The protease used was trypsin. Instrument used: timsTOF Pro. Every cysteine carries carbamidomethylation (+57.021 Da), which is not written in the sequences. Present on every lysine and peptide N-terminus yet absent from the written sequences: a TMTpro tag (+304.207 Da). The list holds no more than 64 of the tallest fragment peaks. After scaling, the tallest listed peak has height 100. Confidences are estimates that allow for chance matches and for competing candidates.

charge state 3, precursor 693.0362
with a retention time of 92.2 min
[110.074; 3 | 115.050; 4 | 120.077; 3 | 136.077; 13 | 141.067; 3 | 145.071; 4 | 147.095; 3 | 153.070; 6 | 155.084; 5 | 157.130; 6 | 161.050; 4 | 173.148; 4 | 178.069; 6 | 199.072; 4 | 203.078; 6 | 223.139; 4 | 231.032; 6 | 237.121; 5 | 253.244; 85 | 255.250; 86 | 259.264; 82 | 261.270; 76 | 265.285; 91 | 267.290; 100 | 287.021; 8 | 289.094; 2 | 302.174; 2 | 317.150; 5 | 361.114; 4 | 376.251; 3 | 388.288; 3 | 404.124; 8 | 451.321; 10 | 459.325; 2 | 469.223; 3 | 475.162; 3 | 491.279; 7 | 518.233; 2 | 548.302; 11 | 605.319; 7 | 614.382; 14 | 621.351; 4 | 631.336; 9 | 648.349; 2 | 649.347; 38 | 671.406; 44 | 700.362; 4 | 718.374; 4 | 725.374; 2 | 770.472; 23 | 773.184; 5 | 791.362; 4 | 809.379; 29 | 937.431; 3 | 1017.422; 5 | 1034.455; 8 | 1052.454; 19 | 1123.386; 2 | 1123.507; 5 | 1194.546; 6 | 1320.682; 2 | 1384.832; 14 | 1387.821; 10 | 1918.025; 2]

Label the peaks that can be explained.
136.077 (imm Y); 376.251 (b1); 404.124 (internal CQD); 451.321 (y1); 475.162 (internal CQDA); 491.279 (b2); 548.302 (b3); 614.382 (y2); 621.351 (a4); 631.336 (b4-H2O); 649.347 (b4); 671.406 (y3); 770.472 (y4); 791.362 (b5-H2O); 809.379 (b5); 937.431 (b6); 1034.455 (b7-H2O); 1052.454 (b7); 1123.507 (b8); 1194.546 (b9)

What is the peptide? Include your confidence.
{"ADGTCQDAAIVGYK": "99%"}

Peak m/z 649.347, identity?
The peak at m/z 649.347 is the ion b4, which here means the first 4 residues (ADGT), charge 1+.